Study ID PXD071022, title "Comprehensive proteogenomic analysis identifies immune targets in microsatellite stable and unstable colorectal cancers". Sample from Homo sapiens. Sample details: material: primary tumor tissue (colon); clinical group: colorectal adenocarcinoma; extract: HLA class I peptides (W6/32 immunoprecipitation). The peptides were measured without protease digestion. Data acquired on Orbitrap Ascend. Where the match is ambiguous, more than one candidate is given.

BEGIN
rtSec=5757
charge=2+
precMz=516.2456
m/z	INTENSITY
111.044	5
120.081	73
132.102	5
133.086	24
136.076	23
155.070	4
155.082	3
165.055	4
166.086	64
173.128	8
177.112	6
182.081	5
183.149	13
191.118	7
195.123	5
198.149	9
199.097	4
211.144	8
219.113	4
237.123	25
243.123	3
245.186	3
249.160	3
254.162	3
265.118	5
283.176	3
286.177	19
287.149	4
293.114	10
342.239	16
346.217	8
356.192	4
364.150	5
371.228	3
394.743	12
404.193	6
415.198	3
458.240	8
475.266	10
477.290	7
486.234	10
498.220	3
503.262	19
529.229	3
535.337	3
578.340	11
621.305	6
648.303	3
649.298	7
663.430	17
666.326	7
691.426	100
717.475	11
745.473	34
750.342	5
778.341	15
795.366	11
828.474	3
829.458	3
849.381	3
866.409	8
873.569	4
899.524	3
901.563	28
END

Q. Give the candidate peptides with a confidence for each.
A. FAANVYEAF
Probability correct: 99%

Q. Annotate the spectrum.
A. 120.081 [immonium F], 136.076 [immonium Y], 166.086 [y1], 191.118 [a2], 219.113 [b2], 237.123 [y2], 356.192 [int AANV], 364.150 [int YEA], 404.193 [b4], 475.266 [a5], 486.234 [b5-NH3], 503.262 [b5], 529.229 [y4], 649.298 [b6-NH3], 666.326 [b6], 778.341 [b7-NH3], 795.366 [b7], 849.381 [b8-NH3], 866.409 [b8]

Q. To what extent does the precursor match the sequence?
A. Calculation gives m/z 516.2453, hence an error of +0.6 ppm.

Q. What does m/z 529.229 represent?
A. The peak at m/z 529.229 belongs to y4, i.e. the last 4 residues (YEAF), charge 1+.

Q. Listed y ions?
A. y1, y2 and y4.

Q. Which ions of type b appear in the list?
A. b2, b4, b5, b6, b7 and b8.